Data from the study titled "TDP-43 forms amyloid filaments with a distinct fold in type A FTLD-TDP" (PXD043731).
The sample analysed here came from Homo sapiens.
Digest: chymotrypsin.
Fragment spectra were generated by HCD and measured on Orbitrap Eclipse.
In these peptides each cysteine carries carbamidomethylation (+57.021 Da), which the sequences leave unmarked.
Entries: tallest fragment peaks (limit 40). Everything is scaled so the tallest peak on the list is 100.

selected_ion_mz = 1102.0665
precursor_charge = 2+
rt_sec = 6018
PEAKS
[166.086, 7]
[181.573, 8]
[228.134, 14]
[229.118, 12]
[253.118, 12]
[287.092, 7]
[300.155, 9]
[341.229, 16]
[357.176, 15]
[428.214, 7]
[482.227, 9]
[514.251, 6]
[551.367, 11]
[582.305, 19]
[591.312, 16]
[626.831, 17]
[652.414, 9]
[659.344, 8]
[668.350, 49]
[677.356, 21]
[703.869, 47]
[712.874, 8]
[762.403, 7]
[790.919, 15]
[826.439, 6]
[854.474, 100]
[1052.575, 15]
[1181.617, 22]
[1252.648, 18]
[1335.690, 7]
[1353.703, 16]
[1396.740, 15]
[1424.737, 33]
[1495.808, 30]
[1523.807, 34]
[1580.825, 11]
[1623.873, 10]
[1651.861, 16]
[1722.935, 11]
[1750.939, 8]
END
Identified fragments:
166.086	y1
228.134	int(AVG)
229.118	int(VE)
253.118	y2
300.155	int(AVE)
341.229	b3
357.176	int(GAVE)
514.251	int(PITSD)
551.367	b5
582.305	b11-H2O++
591.312	b11++
626.831	b12++
652.414	b6
668.350	b13-H2O++
677.356	b13++
703.869	b14-H2O++
712.874	b14++
762.403	b15++
790.919	b16++
826.439	b17++
854.474	b8
1052.575	b10
1181.617	b11
1252.648	b12
1335.690	b13-H2O
1353.703	b13
1396.740	a14
1424.737	b14
1495.808	a15
1523.807	b15
1580.825	b16
1623.873	a17
1651.861	b17
1722.935	a18
1750.939	b18
Peptide matches:
1. RLAPITSDPTEATAVGAVEASF	0.99
PTMs: none; Calculated monoisotopic mass: 2202.1168 Da; Error: +0.7 ppm; Explained intensity: 94%; Bonds covered: 15 of 21; Observed mass: 2202.118 Da; Peptide ends: one end was not made by the enzyme; Residues the ladder does not order: R1-A3, P4-I5, S7-D8, P9-T10, E19-A20